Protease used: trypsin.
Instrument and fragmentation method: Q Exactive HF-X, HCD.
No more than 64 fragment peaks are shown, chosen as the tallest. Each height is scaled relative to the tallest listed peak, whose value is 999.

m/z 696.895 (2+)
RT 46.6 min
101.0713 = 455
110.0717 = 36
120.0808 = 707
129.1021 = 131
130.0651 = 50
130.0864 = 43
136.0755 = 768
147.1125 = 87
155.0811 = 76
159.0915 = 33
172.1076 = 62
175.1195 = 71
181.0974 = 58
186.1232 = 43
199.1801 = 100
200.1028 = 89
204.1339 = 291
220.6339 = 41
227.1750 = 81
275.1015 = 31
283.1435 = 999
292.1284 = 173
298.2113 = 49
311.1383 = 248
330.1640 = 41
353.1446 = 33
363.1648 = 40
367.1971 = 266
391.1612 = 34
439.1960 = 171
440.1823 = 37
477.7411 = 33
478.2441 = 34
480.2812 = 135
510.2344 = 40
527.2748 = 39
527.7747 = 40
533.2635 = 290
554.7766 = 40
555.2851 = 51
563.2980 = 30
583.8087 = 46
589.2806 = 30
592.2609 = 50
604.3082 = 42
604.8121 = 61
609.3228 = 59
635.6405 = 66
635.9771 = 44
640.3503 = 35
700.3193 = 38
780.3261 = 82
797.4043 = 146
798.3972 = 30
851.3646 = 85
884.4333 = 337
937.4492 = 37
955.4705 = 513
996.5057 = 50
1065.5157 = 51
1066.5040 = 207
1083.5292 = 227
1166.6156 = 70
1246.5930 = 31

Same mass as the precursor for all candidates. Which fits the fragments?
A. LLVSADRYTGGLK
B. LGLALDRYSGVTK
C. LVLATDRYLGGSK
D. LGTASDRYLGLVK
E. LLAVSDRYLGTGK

(E)
Series b and y, matched ions: 5 for A, 2 for B, 3 for C, 2 for D and 8 for E.

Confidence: 99%
Marked peaks:
y1	147.1125
y2	204.1339
y9	996.5057
y11	1166.6156
y11++	583.8087
y12++	640.3503
b2	227.1750
b3	298.2113
y1-H2O	129.1021
y1-NH3	130.0864
y2-H2O	186.1232
a2	199.1801
immonium Y	136.0755
Looks chimeric with: FYQASTSELYGK [z=2] - b2 311.1383, y3 367.1971, b3 439.1960, y4 480.2812, b4 510.2344, y5 609.3228, y7 797.4043, y8 884.4333, y9 955.4705, y10 1083.5292, y11 1246.5930